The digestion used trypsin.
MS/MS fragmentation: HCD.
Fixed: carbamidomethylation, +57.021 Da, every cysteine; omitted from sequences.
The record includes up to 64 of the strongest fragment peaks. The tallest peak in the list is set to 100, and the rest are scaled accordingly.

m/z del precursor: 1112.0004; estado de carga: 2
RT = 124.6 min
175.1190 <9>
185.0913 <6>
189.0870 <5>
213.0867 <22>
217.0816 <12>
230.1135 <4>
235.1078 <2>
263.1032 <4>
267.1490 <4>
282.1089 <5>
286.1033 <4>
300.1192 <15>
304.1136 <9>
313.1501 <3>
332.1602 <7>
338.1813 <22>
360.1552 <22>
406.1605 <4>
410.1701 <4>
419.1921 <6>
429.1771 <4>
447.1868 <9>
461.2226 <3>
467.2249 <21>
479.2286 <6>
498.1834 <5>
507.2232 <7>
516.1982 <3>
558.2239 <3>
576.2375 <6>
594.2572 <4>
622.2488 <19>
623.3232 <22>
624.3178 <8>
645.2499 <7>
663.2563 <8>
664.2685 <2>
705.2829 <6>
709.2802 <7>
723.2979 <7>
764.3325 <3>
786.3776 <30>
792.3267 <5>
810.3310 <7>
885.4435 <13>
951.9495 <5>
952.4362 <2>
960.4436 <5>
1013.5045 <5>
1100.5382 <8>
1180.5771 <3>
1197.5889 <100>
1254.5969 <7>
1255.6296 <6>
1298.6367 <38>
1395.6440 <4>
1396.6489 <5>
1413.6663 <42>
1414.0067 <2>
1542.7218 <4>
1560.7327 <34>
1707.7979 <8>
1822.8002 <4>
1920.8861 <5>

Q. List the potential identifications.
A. SESPDFFDTPSQVYGVEYR
Reliability: firm

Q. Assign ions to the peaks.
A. 175.1190 is y1 +R, 338.1813 is y2 +Y, 467.2249 is y3 +E, 786.3776 is y6 +YGV, 885.4435 is y7 +V, 1013.5045 is y8 +Q, 1100.5382 is y9 +S, 1197.5889 is y10 +P, 1298.6367 is y11 +T, 1413.6663 is y12 +D, 1560.7327 is y13 +F, 1707.7979 is y14 +F, 960.4436 is y16++ +PD, 217.0816 is b2 +SE, 304.1136 is b3 +S, 516.1982 is b5 +PD, 663.2563 is b6 +F, 810.3310 is b7 +F, 1395.6440 is y12-H2O, 1396.6489 is y12-NH3, 1542.7218 is y13-H2O, 286.1033 is b3-H2O, 498.1834 is b5-H2O, 645.2499 is b6-H2O, 792.3267 is b7-H2O, 189.0870 is a2, 185.0913 is SP internal, 213.0867 is PD internal, 235.1078 is DF-CO internal, 263.1032 is DF internal, 282.1089 is SPD-H2O internal, 300.1192 is SPD internal, 313.1501 is PSQ internal, 360.1552 is PDF internal, 410.1701 is DFF internal, 447.1868 is SPDF internal, 507.2232 is PDFF internal, 622.2488 is PDFFD internal, 723.2979 is PDFFDT internal

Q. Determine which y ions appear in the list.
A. y1, y2, y3, y6, y7, y8, y9, y10, y11, y12, y13, y14 and y16.